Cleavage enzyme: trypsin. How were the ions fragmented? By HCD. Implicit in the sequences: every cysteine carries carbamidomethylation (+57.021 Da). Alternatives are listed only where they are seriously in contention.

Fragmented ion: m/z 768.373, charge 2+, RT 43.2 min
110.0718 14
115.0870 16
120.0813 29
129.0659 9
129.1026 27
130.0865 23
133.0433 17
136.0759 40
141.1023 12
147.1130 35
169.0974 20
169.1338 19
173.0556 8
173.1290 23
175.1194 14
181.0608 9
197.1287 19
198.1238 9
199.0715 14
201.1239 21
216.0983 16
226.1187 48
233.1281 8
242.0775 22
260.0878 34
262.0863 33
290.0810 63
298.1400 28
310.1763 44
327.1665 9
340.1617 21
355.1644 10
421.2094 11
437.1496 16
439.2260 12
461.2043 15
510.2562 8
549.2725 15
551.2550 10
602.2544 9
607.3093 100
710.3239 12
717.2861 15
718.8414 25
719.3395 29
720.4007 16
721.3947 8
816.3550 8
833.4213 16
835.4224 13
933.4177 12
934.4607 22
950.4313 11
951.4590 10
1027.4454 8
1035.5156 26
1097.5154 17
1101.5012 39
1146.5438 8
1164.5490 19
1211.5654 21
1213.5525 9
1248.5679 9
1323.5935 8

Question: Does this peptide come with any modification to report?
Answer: No, none to report.

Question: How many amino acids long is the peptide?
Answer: Its length is 13 residues.

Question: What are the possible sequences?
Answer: VPQNFDDIPAEYK - firm, 99%

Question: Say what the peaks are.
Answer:
y1	147.1130
y2	310.1763
y4	510.2562
y5	607.3093
y6	720.4007
y7	835.4224
y10	1211.5654
y12^2	718.8414
b2	197.1287
b4	439.2260
b7	816.3550
b10	1097.5154
y1-18	129.1026
y1-17	130.0865
y3-18	421.2094
y8-17	933.4177
y12-17^2	710.3239
a2	169.1338
PAE internal	298.1400
PQN internal	340.1617
PAEY internal	461.2043
PQNFD internal	602.2544
PQNFDD internal	717.2861
immonium F	120.0813
immonium Y	136.0759
y12^2 13C	719.3395